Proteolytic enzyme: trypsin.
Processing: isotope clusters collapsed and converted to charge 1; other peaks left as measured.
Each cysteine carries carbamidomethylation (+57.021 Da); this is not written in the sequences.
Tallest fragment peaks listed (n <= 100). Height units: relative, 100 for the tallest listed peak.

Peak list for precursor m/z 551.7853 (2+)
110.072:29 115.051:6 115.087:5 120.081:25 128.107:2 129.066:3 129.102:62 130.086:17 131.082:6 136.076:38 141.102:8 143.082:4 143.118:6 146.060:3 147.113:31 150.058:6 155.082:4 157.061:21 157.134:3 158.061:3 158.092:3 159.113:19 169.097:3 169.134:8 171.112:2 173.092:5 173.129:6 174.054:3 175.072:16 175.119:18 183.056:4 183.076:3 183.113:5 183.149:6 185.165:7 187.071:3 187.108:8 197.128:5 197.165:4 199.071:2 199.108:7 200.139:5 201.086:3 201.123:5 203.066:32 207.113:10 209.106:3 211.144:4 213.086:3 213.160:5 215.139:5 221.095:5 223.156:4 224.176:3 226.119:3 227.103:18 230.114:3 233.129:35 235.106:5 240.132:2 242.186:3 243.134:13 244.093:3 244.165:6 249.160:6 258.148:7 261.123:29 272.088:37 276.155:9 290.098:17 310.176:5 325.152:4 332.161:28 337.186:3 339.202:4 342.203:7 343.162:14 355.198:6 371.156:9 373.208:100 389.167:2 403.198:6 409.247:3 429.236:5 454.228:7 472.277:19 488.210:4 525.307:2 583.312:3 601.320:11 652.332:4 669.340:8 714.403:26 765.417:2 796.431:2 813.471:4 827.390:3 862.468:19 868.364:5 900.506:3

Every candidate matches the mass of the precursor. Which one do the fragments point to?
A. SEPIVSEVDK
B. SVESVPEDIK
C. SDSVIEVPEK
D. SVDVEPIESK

Chosen: C (SDSVIEVPEK).

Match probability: 99%
Peak labels: 373.208 is y3, 129.102 is y1-H2O, 272.088 is b3-H2O, 203.066 is b2, 147.113 is y1, 714.403 is y6, 472.277 is y4, 290.098 is b3, 130.086 is y1-NH3, 175.072 is a2, 601.320 is y5, 371.156 is b4-H2O, 276.155 is y2, 258.148 is y2-H2O, 342.203 is internal-VIE, 355.198 is y3-H2O, 429.236 is internal-SVIE, 813.471 is y7, 583.312 is y5-H2O, 900.506 is y8, 389.167 is b4